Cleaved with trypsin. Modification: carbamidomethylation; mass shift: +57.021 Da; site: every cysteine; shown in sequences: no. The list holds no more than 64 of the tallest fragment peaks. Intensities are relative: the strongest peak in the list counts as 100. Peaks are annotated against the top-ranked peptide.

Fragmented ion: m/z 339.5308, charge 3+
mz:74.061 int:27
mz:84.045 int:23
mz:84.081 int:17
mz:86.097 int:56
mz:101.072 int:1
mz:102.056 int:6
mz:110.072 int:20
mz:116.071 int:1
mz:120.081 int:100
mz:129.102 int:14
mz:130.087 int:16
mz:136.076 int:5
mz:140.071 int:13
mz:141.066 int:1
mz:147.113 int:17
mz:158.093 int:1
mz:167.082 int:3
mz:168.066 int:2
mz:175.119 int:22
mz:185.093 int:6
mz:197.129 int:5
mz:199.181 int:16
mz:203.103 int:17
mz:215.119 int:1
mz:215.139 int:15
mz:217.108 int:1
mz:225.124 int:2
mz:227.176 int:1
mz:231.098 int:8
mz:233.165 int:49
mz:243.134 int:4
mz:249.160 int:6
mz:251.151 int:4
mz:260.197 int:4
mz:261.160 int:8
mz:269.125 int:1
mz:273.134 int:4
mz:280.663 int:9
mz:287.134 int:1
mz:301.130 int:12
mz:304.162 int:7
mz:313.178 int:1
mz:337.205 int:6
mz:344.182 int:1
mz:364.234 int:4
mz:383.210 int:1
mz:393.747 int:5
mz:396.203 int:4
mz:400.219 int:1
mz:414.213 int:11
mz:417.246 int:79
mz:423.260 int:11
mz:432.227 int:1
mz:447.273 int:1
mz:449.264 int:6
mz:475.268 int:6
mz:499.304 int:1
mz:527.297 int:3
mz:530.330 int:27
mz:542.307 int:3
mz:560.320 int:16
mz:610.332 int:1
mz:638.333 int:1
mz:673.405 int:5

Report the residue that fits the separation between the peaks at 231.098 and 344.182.
The gap amounts to 113.084; the matching residue is leucine or isoleucine (L/I) at residue mass 113.084.

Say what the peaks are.
y1 147.113
y1 2+ 74.061
y2 260.197
y3 423.260
y4 560.320
y4 2+ 280.663
y5 673.405
y5 2+ 337.205
y6 2+ 393.747
b2 231.098
b3 344.182
y1-H2O 129.102
y1-NH3 130.087
y4-H2O 542.307
y7-H2O 2+ 449.264
a2 203.103
internal-LIH 364.234
internal-IHY 414.213
internal-LIHY 527.297
imm(E-H2O) 84.045
imm(K-NH3) 84.081
imm(L/I) 86.097
imm(E) 102.056
imm(H) 110.072
imm(Y) 136.076

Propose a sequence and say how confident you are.
TELIHYIK
ID confidence: very strong, 99%
Close rivals: -

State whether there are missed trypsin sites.
No missed sites.

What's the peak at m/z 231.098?
The signal at m/z 231.098 is annotated b2: the first 2 residues (TE), charge 1+.

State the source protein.
Phosphoenolpyruvate synthase (ppsA, P56070, Helicobacter pylori), residues 150 to 157.